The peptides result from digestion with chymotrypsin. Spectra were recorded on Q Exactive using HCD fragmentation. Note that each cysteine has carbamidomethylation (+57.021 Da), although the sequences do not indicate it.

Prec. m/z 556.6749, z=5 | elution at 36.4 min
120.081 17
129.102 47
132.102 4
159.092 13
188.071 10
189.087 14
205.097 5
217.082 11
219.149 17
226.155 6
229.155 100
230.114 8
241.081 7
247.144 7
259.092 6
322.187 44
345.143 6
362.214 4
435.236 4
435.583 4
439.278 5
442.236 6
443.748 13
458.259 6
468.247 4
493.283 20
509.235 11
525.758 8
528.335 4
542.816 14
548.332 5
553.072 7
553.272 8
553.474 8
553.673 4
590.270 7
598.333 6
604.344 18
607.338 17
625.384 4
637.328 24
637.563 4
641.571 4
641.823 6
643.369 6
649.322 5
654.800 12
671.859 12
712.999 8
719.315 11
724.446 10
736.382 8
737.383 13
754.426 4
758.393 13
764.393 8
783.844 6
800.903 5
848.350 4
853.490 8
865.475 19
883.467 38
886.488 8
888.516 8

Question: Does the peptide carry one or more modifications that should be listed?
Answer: None.

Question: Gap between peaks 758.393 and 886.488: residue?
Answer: The peaks are 128.095 apart, matching lysine (K) with residue mass 128.095.

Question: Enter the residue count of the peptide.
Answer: 23 amino acid residues.

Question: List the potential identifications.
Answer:
  SEKLKFSDDEEEEEVVKDGRPKW, probability 99%

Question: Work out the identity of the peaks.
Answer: imm(F) (120.08) | imm(W) (159.09) | a2 (189.09) | y1 (205.10) | b2 (217.08) | int. PK (226.16) | int. EE-H2O (241.08) | int. EE (259.09) | y5²⁺ (322.19) | y9³⁺ (362.21) | y7-NH3²⁺ (435.24) | int. GRPK (439.28) | y7²⁺ (443.75) | b4 (458.26) | b8²⁺ (468.25) | y8²⁺ (493.28) | b9²⁺ (525.76) | y9²⁺ (542.82) | prec-H2O⁵⁺ (553.07) | prec-NH3⁵⁺ (553.27) | prec-NH3⁵⁺ 13C (553.47) | prec-NH3⁵⁺ 13C2 (553.67) | y10-H2O²⁺ (598.33) | y10²⁺ (607.34) | y5 (643.37) | b11²⁺ (654.80) | y11²⁺ (671.86) | b18³⁺ (713.00) | b12²⁺ (719.32) | y12²⁺ (736.38) | y6 (758.39) | b13²⁺ (783.84) | y13²⁺ (800.90) | y7 (886.49)

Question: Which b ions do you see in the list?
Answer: b2, b4, b8, b9, b11, b12, b13 and b18.

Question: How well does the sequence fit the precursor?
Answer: +1.2 ppm, based on a calculated m/z of 556.6742.